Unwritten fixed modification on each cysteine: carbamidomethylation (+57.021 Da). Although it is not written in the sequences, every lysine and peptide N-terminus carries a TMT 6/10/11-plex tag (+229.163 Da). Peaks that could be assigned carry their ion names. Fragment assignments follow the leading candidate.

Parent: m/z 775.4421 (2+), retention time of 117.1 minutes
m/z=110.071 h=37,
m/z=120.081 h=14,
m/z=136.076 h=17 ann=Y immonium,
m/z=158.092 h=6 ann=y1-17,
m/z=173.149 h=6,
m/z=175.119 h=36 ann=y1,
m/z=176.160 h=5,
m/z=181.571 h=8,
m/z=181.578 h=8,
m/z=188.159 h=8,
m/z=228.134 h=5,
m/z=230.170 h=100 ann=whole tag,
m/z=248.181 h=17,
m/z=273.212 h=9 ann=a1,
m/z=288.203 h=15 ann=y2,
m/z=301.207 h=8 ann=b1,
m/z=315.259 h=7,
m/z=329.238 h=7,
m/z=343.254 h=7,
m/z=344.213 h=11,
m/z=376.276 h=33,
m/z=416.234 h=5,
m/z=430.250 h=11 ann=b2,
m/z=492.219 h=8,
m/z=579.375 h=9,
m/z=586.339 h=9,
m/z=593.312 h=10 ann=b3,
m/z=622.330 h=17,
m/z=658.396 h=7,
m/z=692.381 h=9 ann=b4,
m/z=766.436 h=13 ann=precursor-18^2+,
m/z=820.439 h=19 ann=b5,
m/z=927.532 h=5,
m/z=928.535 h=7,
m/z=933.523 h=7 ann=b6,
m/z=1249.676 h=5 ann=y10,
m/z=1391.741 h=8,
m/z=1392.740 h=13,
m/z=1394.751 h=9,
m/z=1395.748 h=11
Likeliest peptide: AEYVQLVTELR, firm, 99%
Modifications: only the fixed ones; Theoretical neutral mass: 1548.8714 Da; Precursor mass error: -1.2 ppm; Backbone bonds with an ion: 8 of 10; Taxon: Mus musculus; Neutral mass: 1548.870 Da; Order taken from the database: V7-E9

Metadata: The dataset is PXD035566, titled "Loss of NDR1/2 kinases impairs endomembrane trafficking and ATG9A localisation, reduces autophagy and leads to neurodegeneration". Sample source (organism): Mus musculus. Recorded for this sample: strain: C57BL/6J background; material: hippocampus; time: postnatal day 20; extract: total proteome (phospho-enrichment flow-through), high-pH reversed-phase fraction; tmt mix: 5 control and 5 Ndr1/2 double knockout hippocampi; fraction: high-pH fraction 4. The sample was digested using trypsin. MS instrument: Orbitrap Eclipse | fragmentation: HCD.